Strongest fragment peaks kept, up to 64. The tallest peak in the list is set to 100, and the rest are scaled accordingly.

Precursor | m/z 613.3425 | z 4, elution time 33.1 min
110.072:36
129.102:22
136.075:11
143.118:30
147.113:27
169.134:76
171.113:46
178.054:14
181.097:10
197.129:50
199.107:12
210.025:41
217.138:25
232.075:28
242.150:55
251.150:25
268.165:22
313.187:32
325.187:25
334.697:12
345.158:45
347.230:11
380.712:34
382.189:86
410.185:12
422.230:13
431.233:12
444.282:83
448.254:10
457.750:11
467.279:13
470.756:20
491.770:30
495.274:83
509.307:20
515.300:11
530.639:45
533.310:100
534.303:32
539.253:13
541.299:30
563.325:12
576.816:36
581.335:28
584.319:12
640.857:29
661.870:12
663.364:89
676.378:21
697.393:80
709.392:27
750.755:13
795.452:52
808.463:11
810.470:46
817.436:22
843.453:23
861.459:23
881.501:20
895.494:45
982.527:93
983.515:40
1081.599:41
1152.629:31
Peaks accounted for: {"y1": 147.113, "y3": 347.230, "y4": 444.282, "y5": 581.335, "y6": 709.392, "y7": 808.463, "y8": 895.494, "y8++": 448.254, "y9": 982.527, "y9++": 491.770, "y10": 1081.599, "y10++": 541.299, "y11": 1152.629, "y11++": 576.816, "y13++": 661.870, "y14++": 697.393, "y16++": 795.452, "y16+++": 530.639, "b3": 382.189, "b4": 495.274, "b6": 663.364, "b7++": 380.712, "b8": 861.459, "b8++": 431.233, "y1-H2O": 129.102, "y5-H2O": 563.325, "b8-H2O": 843.453, "b8-H2O++": 422.230, "b9-H2O++": 470.756, "b12-H2O++": 584.319, "b13-H2O++": 640.857, "b14-H2O++": 676.378, "a2": 217.138, "a4": 467.279, "internal VA-CO": 143.118, "internal PV-CO": 169.134, "internal VA": 171.113, "internal PT-H2O": 181.097, "internal PV": 197.129, "internal PT": 199.107, "internal AGL": 242.150, "internal HL": 251.150, "internal PVA": 268.165, "internal AGLA": 313.187, "internal PVAG": 325.187, "internal PVAGLA": 509.307, "imm H": 110.072}
Suggested sequence: LMHLPAPTPVAGLAVSSVQHPSLK
Chance of being right: 0.99
Alternatives: none in contention
Modified residues: none
Elemental formula: C111H184N30O30S
Calculated mass: 2449.3515 Da
Intensity explained: 78%
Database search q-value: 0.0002
From protein: Alveolin domain containing intermediate filament IMC14 (BN1205_073840, V4YVB5)
Location: 333-356
Organism: Toxoplasma gondii
Observed mass: 2449.341 Da

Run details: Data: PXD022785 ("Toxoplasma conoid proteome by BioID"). Source organism: Toxoplasma gondii RH. About 2 billion tachyzoites given 150 µM biotin for 24 h, lysed in RIPA, streptavidin magnetic bead enrichment, on-bead trypsin digestion, C18 desalting; nano-UPLC C18 30-min gradient, Q Exactive DDA top-20 HCD, positive mode. The sample: strain: RH Δku80 TATi; material: tachyzoites; treatment: biotin; dose: 150 µM; time: 24 h; medium: ED1 medium in human foreskin fibroblasts; extract: streptavidin pulldown. The protease used was trypsin. What were the spectra measured on? Q Exactive.